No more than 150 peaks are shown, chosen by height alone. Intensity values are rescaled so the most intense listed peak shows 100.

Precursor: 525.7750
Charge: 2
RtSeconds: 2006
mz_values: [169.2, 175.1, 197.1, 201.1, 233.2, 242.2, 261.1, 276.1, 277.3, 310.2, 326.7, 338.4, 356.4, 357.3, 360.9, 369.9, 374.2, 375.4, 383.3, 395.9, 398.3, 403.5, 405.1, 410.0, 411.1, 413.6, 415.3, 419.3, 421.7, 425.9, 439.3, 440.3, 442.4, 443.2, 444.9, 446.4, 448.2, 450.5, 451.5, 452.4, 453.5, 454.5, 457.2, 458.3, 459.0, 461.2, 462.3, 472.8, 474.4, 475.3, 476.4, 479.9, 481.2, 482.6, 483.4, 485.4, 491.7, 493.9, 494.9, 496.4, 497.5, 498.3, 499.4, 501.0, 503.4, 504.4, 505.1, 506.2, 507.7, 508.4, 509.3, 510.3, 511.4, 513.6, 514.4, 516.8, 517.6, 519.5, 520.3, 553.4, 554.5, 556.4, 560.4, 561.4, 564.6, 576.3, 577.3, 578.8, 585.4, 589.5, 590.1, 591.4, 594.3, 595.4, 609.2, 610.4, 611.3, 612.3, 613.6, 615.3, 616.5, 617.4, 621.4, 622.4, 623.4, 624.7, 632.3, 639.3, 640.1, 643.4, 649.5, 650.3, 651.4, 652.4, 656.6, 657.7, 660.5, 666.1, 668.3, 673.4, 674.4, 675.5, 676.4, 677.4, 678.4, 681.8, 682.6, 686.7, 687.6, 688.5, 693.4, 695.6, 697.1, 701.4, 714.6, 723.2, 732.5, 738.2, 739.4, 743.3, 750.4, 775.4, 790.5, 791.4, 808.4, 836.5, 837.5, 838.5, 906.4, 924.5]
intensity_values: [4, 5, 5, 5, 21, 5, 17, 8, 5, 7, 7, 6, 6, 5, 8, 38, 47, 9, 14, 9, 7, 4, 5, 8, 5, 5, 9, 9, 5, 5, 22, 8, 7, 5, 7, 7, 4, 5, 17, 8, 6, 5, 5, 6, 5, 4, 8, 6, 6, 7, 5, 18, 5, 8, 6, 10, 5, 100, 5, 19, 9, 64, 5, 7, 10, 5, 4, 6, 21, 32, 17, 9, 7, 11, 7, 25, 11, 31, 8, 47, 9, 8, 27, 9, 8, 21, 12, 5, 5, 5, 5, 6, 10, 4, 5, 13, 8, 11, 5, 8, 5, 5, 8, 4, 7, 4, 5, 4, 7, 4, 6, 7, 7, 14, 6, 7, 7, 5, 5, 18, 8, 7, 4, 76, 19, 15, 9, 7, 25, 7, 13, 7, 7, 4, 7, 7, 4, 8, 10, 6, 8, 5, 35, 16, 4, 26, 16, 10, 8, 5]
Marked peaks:
y1: 175.1
y2: 276.1
y3: 439.3
y4: 576.3
y5: 677.4
y6: 790.5
y6 2+: 395.9
b2: 261.1
b3: 374.2
b4: 475.3
b5: 612.3
b6: 775.4
b5-H2O: 594.3
a2: 233.2
precursor-H2O 2+: 516.8
b3 M+1: 375.4
y3 M+1: 440.3
b5-H2O M+1: 595.4
y5 M+1: 678.4
y6 M+1: 791.4
Possible identities:
1. M(+15.99)LITHYTR - 0.99
PTMs: oxidation on M1
Calculated mass: 1049.5328 Da
Bond coverage: 6 of 7
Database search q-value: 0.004
Protein: Cysteine desulfurase (sufC, U1FFP1)
Position in protein: 202-209
Taxon: Cutibacterium granulosum
Measured neutral mass: 1049.535 Da
Termini: one end was not made by the enzyme
Residues whose order the peaks leave open: M1-L2

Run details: Sample: Cutibacterium granulosum DSM 20700. Peptides were generated by digestion with trypsin. Instrument: Orbitrap Fusion Lumos, CID. Expect fragment mass errors of up to 0.5 m/z.